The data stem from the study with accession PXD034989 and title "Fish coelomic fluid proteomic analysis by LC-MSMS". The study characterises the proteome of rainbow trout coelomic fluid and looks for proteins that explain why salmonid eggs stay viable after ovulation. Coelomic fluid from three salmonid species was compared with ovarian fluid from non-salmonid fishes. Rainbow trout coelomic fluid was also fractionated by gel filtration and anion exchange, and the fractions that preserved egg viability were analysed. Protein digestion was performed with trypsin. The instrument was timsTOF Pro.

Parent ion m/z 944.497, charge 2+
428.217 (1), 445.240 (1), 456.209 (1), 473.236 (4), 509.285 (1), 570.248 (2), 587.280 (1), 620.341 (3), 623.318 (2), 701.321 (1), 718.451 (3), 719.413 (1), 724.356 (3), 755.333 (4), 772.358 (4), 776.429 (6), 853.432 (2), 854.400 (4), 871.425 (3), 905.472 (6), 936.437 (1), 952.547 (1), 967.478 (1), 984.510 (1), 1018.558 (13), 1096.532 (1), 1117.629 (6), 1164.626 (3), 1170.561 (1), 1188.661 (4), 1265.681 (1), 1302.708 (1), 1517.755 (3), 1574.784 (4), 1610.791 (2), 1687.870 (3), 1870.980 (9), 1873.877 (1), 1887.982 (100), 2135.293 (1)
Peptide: SILGHDTPDYAPLTFLK (confidence 0.90)
Formula: C88H134N20O26 | Calculated monoisotopic mass: 1886.9778 Da | Cleavages seen: 7 of 16 | Protein: C3/C5 convertase (LOC116064868, A0A8C9YEC5) | Position in protein: 745-761 | Observed mass: 1886.979 Da | Order not shown by the fragments: S1-I2, H5-D6, P8-D9, Y10-A11, P12-K17
Matched peaks: 623.318 = b6; 718.451 = y6; 724.356 = b7; 936.437 = b9; 952.547 = y8; 1164.626 = y10; 1170.561 = b11; 1265.681 = y11; 1517.755 = y13; 1574.784 = y14; 1610.791 = b15-H2O; 1687.870 = y15; 1887.982 = prec
Apparently also in the isolation window: GSTNINNAVLEGVNM[+15.9949]LVK/2 at m/z 945.00, with 473.236 = b5; 587.280 = b6; 620.341 = y5; 701.321 = b7; 719.413 = y6; 772.358 = b8; 776.429 = y7; 871.425 = b9; 905.472 = y8; 984.510 = b10; 1018.558 = y9; 1117.629 = y10; 1188.661 = y11; 1302.708 = y12